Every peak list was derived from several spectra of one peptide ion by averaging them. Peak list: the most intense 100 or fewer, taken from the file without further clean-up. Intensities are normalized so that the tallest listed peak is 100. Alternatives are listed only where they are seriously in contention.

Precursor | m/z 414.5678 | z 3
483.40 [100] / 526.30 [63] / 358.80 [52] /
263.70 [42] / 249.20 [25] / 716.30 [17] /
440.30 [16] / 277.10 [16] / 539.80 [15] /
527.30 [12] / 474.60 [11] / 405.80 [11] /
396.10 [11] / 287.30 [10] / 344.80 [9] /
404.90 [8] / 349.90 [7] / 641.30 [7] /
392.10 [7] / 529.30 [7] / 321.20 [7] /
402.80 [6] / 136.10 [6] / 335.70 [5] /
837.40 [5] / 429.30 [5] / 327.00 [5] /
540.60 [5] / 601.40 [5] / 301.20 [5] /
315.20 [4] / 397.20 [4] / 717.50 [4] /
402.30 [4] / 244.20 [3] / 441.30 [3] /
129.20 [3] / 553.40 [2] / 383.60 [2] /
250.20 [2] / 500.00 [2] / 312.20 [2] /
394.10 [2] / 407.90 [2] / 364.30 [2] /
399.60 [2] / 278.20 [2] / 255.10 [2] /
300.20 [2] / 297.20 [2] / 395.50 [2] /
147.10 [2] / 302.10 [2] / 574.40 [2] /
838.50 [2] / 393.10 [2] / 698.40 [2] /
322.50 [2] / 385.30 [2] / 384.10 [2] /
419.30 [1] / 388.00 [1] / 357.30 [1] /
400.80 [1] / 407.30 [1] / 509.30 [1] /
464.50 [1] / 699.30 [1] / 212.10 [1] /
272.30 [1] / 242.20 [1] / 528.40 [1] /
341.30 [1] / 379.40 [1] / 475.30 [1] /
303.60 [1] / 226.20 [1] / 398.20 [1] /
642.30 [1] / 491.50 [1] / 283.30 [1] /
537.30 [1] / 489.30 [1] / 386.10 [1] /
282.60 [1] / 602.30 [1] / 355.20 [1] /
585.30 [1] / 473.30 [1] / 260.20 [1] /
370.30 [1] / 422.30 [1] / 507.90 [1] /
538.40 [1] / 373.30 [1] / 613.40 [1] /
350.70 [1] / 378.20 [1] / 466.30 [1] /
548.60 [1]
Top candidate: YLKPVDPNAPK [0.99]
Modified residues: none; Formula: C58H92N14O16; Theoretical neutral mass: 1240.6816 Da; Explained intensity: 63%; Backbone bonds with an ion: 8 of 10; Protein: ER membrane protein complex subunit 3 (SPBC1711.03, Q9P787); Location: 88-98; Taxon: Schizosaccharomyces pombe; Order not shown by the fragments: P4-V5, P10-K11
Fragment ions: 244.20 is y2, 249.20 is a2, 263.70 is y5^2, 277.10 is b2, 301.20 is b5^2, 315.20 is y3, 321.20 is y6^2, 358.80 is b6^2, 429.30 is y4, 483.40 is y9^2, 526.30 is y5, 527.30 is y5+i, 539.80 is y10^2, 601.40 is b5, 602.30 is b5+i, 641.30 is y6, 642.30 is y6+i, 716.30 is b6, 837.40 is y8, 838.50 is y8+i

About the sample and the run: The sample was prepared from Schizosaccharomyces pombe. Fragmentation used: CID. Fragment tolerance: 0.5 m/z.